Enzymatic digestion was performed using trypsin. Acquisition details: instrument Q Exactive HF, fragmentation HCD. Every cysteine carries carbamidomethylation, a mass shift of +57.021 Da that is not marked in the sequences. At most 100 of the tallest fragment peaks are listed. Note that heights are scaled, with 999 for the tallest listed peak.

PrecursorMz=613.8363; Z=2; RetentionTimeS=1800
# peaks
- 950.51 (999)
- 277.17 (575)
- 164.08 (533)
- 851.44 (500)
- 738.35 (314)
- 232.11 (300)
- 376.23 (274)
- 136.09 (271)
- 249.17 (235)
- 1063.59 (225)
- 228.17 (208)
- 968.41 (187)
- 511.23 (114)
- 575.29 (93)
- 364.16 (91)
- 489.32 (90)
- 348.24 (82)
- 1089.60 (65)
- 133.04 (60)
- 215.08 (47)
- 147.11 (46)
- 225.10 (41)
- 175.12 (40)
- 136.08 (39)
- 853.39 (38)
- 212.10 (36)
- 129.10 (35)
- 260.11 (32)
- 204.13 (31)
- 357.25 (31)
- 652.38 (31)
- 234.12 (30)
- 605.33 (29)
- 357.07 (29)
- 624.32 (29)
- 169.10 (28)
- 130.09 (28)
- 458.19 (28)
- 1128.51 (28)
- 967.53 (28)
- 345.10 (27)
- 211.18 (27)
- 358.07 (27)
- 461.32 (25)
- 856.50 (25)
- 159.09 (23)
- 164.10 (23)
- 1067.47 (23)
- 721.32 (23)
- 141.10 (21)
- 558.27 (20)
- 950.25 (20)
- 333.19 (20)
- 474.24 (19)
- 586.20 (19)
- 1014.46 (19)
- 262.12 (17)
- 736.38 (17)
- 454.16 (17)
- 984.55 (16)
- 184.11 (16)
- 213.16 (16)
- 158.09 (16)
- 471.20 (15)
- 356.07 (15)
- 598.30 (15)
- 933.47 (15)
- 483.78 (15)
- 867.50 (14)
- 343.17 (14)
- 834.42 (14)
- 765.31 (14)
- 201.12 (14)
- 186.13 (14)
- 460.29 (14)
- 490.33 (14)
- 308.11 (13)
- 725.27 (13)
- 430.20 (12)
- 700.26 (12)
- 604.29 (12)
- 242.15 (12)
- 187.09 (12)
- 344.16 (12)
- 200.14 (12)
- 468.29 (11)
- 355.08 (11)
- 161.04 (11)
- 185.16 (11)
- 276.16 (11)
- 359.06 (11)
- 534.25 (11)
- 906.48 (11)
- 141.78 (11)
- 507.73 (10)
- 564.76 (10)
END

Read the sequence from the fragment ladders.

Precursor neutral mass is 1225.658 Da (m/z 613.8363, charge state 2+).

Take water plus a proton (19.018) as the start and read the y series from the C-terminus:
y1 175.12: +156.10 = R
y(n) 474.24: +299.12 = an open gap
y(n) 575.29: +101.05 = T
y(n) 738.35: +163.06 = Y
y(n) 851.44: +113.09 = L/I
y(n) 950.51: +99.07 = V
y(n) 1063.59: +113.08 = L/I
The gap from the last y ion to the whole peptide (MH+) is 163.08, which corresponds to tentatively Y

Beginning at a proton (1.007), read the b ions from the N-terminus:
b1 164.08: +163.07 = tentatively Y
b2 277.17: +113.09 = L/I
b3 376.23: +99.06 = V
b4 489.32: +113.09 = L/I
b5 652.38: +163.06 = Y

Reading, N- to C-terminus: <163.07>LVLYT<299.12>R (unresolved stretches are given as masses). I and L are not distinguished.

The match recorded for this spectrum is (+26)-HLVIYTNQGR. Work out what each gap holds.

163.07 = (+26)-H (calculated 163.075)
299.12 = NQG (calculated 299.123)
Peptide mass: 1225.657 Da (calculated).

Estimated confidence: highly likely
Assigned peaks: 175.12: y1 +R | 474.24: y4 +NQG | 575.29: y5 +T | 738.35: y6 +Y | 851.44: y7 +I | 950.51: y8 +V | 1063.59: y9 +L | 164.08: b1 +(+26)-H | 277.17: b2 +L | 376.23: b3 +V | 489.32: b4 +I | 652.38: b5 +Y | 158.09: y1-NH3 | 343.17: y3-NH3 | 721.32: y6-NH3 | 834.42: y7-NH3 | 136.09: a1 | 249.17: a2 | 348.24: a3 | 461.32: a4 | 185.16: internal LV-CO | 213.16: internal LV | 136.08: Imm-Y